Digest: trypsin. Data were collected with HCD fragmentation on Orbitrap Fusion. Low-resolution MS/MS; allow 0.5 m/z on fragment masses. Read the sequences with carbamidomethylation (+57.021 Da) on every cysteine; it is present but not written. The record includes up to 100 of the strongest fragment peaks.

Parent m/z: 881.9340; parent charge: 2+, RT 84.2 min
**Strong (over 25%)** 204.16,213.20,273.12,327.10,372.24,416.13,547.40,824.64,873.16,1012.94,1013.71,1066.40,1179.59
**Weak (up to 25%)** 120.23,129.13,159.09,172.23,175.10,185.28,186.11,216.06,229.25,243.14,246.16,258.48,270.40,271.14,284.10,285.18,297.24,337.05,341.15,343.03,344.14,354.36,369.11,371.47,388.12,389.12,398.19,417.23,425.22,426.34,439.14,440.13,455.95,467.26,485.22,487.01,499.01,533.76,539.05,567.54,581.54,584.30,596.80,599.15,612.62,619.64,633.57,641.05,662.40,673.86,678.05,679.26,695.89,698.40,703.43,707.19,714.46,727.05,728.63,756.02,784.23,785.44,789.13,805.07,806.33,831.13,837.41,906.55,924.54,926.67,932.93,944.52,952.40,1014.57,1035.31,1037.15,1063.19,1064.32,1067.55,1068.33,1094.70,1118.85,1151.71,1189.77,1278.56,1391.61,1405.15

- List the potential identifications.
  TNGVLVLCEVMMPDGK (very high, 99%)

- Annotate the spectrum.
  416.13 → y(4)
273.12 → b(3)
547.40 → y(5)
873.16 → p-H2O^2+
1066.40 → y(9)
372.24 → b(4)
204.16 → y(2)
1179.59 → y(10)
398.19 → y(4)-H2O
467.26 → b(5)-H2O
129.13 → y(1)-H2O
1278.56 → y(11)
216.06 → b(2)
584.30 → b(6)
344.14 → a(4)
1391.61 → y(12)
485.22 → b(5)
417.23 → y(4) iso1
906.55 → y(8)
533.76 → y(9)^2+

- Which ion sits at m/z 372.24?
  m/z: 372.24 | Ion: b(4) | Description: the first 4 residues (TNGV), charge 1+

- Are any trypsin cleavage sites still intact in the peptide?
  None were missed.

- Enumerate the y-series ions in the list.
  y2, y4, y5, y8, y9, y10, y11 and y12.

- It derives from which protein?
  Glutamine synthetase (BK022_12005, A0A1S1P797), residues 72 to 87 (not unique: other genes encoding it, 1).